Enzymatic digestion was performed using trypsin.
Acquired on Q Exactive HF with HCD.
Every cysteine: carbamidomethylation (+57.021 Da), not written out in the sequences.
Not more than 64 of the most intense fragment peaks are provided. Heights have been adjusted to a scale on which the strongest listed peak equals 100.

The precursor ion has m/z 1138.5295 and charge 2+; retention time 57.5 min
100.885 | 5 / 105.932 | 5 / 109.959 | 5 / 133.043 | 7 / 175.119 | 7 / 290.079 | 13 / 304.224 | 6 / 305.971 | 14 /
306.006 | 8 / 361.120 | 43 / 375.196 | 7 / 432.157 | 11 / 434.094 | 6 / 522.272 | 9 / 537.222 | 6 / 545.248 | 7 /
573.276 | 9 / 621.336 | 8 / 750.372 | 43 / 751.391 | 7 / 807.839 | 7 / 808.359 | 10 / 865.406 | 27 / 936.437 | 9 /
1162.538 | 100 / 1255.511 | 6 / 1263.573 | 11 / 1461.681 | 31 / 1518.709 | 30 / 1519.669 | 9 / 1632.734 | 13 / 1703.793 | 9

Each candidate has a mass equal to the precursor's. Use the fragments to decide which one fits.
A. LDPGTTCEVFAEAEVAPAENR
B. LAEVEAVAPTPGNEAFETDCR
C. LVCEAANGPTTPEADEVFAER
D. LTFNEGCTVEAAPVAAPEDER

Answer: C

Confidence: 0.99
Assignments: 133.043 [Imm-C(cam)], 175.119 [y1], 290.079 [int CE], 361.120 [int CEA], 375.196 [y3], 432.157 [int CEAA], 522.272 [y4], 573.276 [b5], 621.336 [y5], 750.372 [y6], 808.359 [y15-NH3^2+], 865.406 [y7], 936.437 [y8], 1162.538 [y10], 1263.573 [y11], 1461.681 [y13], 1518.709 [y14], 1632.734 [y15], 1703.793 [y16]